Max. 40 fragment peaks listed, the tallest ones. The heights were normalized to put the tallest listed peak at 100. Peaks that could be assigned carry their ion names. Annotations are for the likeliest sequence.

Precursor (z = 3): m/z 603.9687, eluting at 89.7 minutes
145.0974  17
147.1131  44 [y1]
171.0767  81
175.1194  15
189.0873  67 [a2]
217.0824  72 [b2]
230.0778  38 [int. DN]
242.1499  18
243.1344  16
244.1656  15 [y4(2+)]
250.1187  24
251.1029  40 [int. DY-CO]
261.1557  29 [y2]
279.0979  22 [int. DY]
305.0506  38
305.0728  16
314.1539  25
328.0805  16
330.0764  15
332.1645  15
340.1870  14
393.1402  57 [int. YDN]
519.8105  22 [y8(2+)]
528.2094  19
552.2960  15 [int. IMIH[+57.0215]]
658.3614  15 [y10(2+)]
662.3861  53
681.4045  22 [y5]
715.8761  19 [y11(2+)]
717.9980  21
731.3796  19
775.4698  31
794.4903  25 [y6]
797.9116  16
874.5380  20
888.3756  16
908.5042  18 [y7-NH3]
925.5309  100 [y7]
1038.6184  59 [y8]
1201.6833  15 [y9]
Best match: TDYDNYIMIH[+57.0215]LINK
Conf.: good, 85%
Modified residues: carbamidomethylation on H10
Monoisotopic mass: 1808.8767 Da
Intensity explained: 58%
Cleavages seen: 11 of 13

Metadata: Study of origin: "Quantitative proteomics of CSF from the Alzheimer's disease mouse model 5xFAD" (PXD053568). Taxon: Mus musculus. Protease used: trypsin. The fragmentation method was HCD, and the measurements were made on Q Exactive HF.